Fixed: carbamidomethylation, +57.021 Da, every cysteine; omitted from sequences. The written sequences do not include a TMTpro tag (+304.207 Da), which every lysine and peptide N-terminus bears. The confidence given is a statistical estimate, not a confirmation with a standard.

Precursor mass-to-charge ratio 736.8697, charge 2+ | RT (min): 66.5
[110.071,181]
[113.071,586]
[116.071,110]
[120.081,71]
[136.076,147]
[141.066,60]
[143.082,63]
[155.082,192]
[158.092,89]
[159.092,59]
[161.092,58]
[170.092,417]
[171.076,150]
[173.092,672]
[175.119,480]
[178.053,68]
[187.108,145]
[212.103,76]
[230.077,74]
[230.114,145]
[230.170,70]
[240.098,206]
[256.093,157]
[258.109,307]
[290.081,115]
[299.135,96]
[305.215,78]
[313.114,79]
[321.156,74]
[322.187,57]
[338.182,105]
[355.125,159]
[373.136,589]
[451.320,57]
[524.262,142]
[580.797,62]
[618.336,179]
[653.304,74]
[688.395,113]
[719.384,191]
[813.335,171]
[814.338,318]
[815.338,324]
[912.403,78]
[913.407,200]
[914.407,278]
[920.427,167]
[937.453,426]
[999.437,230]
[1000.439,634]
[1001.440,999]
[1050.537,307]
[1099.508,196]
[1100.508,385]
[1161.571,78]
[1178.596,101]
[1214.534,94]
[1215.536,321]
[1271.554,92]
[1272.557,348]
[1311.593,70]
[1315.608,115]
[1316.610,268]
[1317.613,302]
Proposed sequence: ACFGAENLMR [0.60]
Fragment ions: 120.081 [F immonium]; 158.092 [y1-NH3]; 175.119 [y1]; 305.215 [cleaved tag]; 920.427 [y8-NH3]; 937.453 [y8]

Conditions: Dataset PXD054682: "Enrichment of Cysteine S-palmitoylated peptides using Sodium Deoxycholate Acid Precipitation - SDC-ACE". Organisms in this study: Acyrthosiphon pisum and Mus musculus. Recorded for this sample: material: tissue membrane protein fraction (pooled TMT mix of six tissues); tmt channels: kidney, heart, brain, liver, brown adipose tissue, white adipose tissue (2 replicates each), tissue mixture; extract: SDC-ACE enriched de-palmitoylated peptides; method: TMTpro labelling, high pH RP fractionation, Orbitrap Exploris 480, HCD; fraction: high pH fraction 04. Cleaved with trypsin. Frag. method: HCD.